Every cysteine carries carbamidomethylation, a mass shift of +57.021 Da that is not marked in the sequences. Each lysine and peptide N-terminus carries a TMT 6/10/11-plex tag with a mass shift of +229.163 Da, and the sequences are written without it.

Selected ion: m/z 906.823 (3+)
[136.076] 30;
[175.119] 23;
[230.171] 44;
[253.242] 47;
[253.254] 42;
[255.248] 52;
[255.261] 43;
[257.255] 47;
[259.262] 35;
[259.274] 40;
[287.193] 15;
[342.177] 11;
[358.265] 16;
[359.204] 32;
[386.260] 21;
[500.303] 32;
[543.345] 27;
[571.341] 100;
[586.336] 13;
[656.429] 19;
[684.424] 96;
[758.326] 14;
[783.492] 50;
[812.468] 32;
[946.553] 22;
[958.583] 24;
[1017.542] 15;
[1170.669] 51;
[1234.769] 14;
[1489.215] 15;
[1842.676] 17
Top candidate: GVNAIVYMVDAADPDKIEPSR, near certain, 99%
Modified residues: only the fixed ones
Chemical formula: C114[13C]8H198N28[15N]2O37S
Intensity explained: 62%
Order not fixed by the main ion series: M8-D13, P14-D15, K16-E18, P19-S20
Peak labels: y1 175.119; y3 359.204; y6 958.583; y8 1170.669; b1 287.193; b2 386.260; b3 500.303; b4 571.341; b5 684.424; b6 783.492; b7 946.553; y3-NH3 342.177; a2 358.265; a4 543.345; a5 656.429; int(PDKIE) 812.468; Y immonium 136.076; cleaved tag 230.171

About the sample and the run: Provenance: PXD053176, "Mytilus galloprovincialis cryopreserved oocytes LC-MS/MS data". The sample derives from Mytilus galloprovincialis. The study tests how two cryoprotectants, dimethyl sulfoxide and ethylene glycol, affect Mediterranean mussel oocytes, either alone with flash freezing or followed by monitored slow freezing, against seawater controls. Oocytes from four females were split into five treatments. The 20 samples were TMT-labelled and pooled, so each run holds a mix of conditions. Experimental condition: material: oocytes; multiplexed conditions: seawater control, DMSO 1.5 M, ethylene glycol 1.5 M, each cryoprotectant with flash freezing or monitored slow freezing; fraction: 4. Digested with trypsin. Source instrument: LTQ Orbitrap Elite.